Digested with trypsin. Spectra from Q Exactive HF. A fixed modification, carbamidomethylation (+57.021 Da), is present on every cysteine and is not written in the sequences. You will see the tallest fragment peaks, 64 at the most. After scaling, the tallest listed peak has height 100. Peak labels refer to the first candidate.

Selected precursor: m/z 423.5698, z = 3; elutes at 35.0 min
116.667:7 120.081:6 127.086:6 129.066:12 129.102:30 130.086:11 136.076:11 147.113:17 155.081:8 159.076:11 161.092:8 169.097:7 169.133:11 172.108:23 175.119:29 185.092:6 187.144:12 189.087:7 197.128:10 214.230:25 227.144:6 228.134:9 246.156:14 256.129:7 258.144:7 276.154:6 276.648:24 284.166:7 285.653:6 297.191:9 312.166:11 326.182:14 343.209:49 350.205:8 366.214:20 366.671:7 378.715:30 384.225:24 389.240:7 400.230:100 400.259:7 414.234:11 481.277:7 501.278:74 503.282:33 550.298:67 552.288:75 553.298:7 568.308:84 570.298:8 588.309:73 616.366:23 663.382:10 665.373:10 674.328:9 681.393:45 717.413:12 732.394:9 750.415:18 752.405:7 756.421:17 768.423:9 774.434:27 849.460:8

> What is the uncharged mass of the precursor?
It comes to 1267.688 Da, via (m/z − 1.00728) × 3.

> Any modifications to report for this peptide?
Negative.

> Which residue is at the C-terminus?
Arginine (R).

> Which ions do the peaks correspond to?
175.119 is y1 +R, 246.156 is y2 +A, 343.209 is y3 +P, 172.108 is y3^2, 400.230 is y4 +G, 501.278 is y5 +T, 588.309 is y6 +S, 384.225 is b4, 481.277 is b5 +P, 568.308 is b6 +S, 681.393 is b7 +L, 768.423 is b8 +S, 326.182 is y3-17, 570.298 is y6-18, 285.653 is y6-18^2, 169.097 is b2-17, 366.214 is b4-18, 550.298 is b6-18, 663.382 is b7-18, 750.415 is b8-18, 127.086 is int(GP-28), 155.081 is int(GP), 159.076 is int(TG), 161.092 is int(ST-28), 185.092 is int(PS), 189.087 is int(ST), 256.129 is int(GPT)

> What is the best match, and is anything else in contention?
KGPTPSLSTGPAR
Probability correct: 0.99
Next best: none

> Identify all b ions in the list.
b4, b5, b6, b7 and b8.

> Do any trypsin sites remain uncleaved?
missed=1; after K1.

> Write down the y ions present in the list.
y1, y2, y3, y4, y5 and y6.